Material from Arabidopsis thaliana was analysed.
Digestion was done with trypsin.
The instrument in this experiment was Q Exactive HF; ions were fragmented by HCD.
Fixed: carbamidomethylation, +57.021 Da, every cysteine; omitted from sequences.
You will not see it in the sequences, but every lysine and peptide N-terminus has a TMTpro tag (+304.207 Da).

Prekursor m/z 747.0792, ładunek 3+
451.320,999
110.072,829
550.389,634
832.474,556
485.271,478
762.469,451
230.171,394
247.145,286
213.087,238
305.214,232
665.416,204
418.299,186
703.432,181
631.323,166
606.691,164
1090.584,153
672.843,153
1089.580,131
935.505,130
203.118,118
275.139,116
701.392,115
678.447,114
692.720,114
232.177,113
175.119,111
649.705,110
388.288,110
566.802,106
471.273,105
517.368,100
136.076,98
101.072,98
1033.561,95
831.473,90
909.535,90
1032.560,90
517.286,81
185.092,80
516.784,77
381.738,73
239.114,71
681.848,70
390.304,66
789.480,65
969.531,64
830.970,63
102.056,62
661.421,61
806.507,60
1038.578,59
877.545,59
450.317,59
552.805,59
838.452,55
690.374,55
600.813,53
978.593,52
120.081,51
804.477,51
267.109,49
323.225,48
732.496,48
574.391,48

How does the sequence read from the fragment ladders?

Converting the precursor at m/z 747.0792 (3+) to neutral mass gives 2238.216 Da.

Series: y; read from: C-terminus; start: water plus a proton (19.018):
y1 451.320: +432.302 = K(+304.21)
y2 550.389: +99.069 = V
y3 678.447: +128.058 = Q
y4 806.507: +128.060 = Q
y5 877.545: +71.038 = A
y6 978.593: +101.048 = T
Subtracting the last y ion from MH+: 1260.63 = a gap (residues unknown)

Reading from the N-terminal end, the b series starts at a proton (1.007):
b1 418.299: +417.292 = L/I with the terminal +304.21
b2 517.368: +99.069 = V
b3 574.391: +57.023 = G
b4 703.432: +129.041 = E
b5 832.474: +129.042 = E
b6 969.531: +137.057 = H

The complement of y 978.593 lies 292.11 from b 969.531: a gap that could be E + Y

From these steps alone: LVGEEH[gap 292.11]TAQQVK. Each L may be isoleucine.

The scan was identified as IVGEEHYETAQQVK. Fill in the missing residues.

292.11: YE, 292.106 by calculation
The whole peptide comes to 2238.214 Da, against 2238.216 measured.

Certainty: confident, 99%
Assignments: {"101.072": "Q immonium", "102.056": "E immonium", "110.072": "H immonium", "136.076": "Y immonium", "239.114": "internal EH-CO", "267.109": "internal EH", "305.214": "cleaved tag", "390.304": "a1", "418.299": "b1", "451.320": "y1", "485.271": "b6++", "517.368": "b2", "550.389": "y2", "566.802": "b7++", "574.391": "b3", "631.323": "b8++", "661.421": "y3-NH3", "672.843": "b9-H2O++", "678.447": "y3", "681.848": "b9++", "703.432": "b4", "789.480": "y4-NH3", "804.477": "a5", "806.507": "y4", "832.474": "b5", "877.545": "y5", "969.531": "b6", "978.593": "y6"}